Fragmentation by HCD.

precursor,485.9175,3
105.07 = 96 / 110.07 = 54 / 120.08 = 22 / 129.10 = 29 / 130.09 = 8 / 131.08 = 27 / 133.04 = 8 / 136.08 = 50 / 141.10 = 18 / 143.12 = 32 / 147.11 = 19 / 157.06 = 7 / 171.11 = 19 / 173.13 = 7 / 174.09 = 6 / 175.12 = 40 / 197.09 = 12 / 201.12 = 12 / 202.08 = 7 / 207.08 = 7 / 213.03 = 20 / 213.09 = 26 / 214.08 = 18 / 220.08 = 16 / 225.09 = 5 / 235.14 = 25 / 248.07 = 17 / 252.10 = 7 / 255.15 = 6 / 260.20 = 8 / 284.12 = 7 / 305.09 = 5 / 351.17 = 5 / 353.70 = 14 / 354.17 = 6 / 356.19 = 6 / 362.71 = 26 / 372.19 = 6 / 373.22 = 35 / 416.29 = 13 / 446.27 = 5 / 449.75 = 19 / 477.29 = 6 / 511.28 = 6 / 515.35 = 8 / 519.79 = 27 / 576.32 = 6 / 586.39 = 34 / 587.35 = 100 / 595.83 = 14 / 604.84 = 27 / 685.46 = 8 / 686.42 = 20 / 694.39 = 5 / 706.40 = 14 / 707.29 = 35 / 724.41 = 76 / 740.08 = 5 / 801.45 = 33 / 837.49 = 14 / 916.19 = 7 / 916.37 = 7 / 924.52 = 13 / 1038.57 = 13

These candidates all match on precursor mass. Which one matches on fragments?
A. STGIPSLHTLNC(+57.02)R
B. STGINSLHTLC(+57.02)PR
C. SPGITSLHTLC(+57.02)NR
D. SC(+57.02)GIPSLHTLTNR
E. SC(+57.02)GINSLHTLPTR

Answer: E (SC(+57.02)GINSLHTLPTR). Looking at matched b and y ions, we get 1 for A, 1 for B, 1 for C, 7 for D and 13 for E.

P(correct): 99%
Assignments: 587.35 -> y_5; 724.41 -> y_6; 110.07 -> imm H; 175.12 -> y_1; 373.22 -> y_3; 143.12 -> int(GI-CO); 519.79 -> y_9^2; 604.84 -> y_11^2; 362.71 -> y_6^2; 235.14 -> y_4-NH3^2; 171.11 -> int(GI); 248.07 -> b_2; 220.08 -> a_2; 837.49 -> y_7; 595.83 -> y_11-H2O^2; 706.40 -> y_6-H2O; 353.70 -> y_6-H2O^2; 924.52 -> y_8; 1038.57 -> y_9; 201.12 -> int(SL); 133.04 -> imm C(cam); 202.08 -> int(NS); 173.13 -> int(SL-CO); 356.19 -> y_3-NH3; 174.09 -> int(NS-CO); 372.19 -> int(GINS); 511.28 -> y_9-NH3^2; 576.32 -> y_10^2; 305.09 -> b_3